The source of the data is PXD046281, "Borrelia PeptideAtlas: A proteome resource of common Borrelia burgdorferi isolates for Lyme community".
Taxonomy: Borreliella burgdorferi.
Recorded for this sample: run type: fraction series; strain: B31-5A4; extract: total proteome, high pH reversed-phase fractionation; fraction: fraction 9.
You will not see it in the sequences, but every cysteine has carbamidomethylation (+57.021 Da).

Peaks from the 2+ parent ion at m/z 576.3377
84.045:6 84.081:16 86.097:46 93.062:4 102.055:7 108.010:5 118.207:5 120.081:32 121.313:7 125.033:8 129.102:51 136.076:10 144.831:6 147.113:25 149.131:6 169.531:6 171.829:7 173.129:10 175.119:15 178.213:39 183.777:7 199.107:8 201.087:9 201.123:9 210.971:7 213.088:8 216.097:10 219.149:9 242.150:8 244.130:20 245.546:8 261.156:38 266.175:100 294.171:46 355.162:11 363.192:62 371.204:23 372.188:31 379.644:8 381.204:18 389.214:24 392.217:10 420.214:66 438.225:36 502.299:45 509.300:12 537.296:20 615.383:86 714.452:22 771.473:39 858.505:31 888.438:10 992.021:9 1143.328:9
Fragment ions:
615.383: y5
129.102: y1-H2O
86.097: Imm-L/I
502.299: y4
261.156: y2
147.113: y1
244.130: y2-NH3
84.081: Imm-K-NH3
84.045: Imm-Q-NH3
Candidate sequences:
1. KS(ph)IKIQLNK | 50%
2. KS(ph)IKILQNK | 45%
The peaks leave doubt about the order of one residue pair.